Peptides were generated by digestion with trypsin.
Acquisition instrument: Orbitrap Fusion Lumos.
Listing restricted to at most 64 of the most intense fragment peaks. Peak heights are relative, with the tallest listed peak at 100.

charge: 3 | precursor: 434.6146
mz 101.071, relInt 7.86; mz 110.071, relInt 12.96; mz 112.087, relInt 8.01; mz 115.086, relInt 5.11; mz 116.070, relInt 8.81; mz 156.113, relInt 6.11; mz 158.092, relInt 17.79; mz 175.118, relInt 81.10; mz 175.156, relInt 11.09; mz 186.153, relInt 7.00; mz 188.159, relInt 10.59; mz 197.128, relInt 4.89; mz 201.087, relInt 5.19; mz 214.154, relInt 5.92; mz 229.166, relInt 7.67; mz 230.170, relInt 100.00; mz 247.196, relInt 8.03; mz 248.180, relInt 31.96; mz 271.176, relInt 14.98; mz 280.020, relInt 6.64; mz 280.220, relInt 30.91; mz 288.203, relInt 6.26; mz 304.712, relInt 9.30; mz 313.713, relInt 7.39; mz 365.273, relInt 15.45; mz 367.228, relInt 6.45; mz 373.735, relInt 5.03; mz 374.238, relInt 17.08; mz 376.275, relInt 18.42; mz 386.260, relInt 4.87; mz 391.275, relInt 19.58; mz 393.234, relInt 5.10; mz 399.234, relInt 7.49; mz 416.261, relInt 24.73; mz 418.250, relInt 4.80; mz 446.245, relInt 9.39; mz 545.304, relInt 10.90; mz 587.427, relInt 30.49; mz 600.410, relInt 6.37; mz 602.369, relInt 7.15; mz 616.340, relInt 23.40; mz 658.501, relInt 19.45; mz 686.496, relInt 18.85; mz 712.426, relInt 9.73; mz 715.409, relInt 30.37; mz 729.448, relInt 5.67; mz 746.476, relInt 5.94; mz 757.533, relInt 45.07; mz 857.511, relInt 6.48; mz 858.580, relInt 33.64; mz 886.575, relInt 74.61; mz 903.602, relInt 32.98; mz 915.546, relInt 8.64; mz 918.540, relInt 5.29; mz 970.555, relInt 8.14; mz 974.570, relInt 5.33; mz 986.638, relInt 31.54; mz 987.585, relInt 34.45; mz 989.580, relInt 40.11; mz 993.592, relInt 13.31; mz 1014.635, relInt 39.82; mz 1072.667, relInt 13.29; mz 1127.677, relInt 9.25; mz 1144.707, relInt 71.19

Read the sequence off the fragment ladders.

The precursor ion at m/z 434.6146 carries charge 3+, so its neutral mass is 1300.822 Da.

The y ladder begins at 19.018 (water plus a proton) and is read from the C-terminus:
y1 175.118: +156.100 = R
y2 288.203: +113.085 = L/I
y3 416.261: +128.058 = Q
y4 545.304: +129.043 = E
y5 616.340: +71.036 = A
y6 715.409: +99.069 = V
MH+ exceeds the last y ion by 586.42, corresponding to K(+229.16) with the terminal +229.16

b ions: N-terminus first, starting mass one proton (1.007):
b1 587.427: +586.420 = K(+229.16) with the terminal +229.16
b2 686.496: +99.069 = V
b3 757.533: +71.037 = A
b4 886.575: +129.042 = E
b5 1014.635: +128.060 = Q
From the last b ion up to MH+ less water: 269.18 = a gap (could be L/I + R, in either order)

Matched to (+229.16)-K(+229.16)VAEQLR, 1300.823 Da calc. Caveat: nothing in these steps tells L from I.

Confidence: 99%
Interpreted peaks: 101.071 = Imm-Q; 112.087 = Imm-R-NH3; 158.092 = y1-NH3; 175.118 = y1; 230.170 = whole tag; 271.176 = y2-NH3; 288.203 = y2; 399.234 = y3-NH3; 416.261 = y3; 545.304 = y4; 587.427 = b1; 616.340 = y5; 658.501 = a2; 686.496 = b2; 715.409 = y6; 757.533 = b3; 858.580 = a4; 886.575 = b4; 986.638 = a5; 1014.635 = b5